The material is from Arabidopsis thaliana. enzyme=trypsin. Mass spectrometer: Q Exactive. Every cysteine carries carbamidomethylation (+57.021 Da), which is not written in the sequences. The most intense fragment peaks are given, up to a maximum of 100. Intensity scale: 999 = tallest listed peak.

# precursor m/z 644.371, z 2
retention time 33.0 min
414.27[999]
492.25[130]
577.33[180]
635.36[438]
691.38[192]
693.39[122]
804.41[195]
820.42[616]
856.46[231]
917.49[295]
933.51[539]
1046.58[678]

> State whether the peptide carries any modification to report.
No, none.

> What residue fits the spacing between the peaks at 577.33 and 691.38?
Here the gap is 114.05, a match for asparagine (N) with its residue mass of 114.04.

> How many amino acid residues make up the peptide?
Number of residues: 11.

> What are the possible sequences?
{"QLLLENYPLGK": 0.99}

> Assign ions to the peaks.
m/z 414.27: y4
m/z 1046.58: y9
m/z 820.42: y7
m/z 933.51: y8
m/z 635.36: prec-H2O++
m/z 856.46: b7-H2O
m/z 691.38: y6
m/z 577.33: y5
m/z 693.39: b6-H2O

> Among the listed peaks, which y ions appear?
y4, y5, y6, y7, y8 and y9.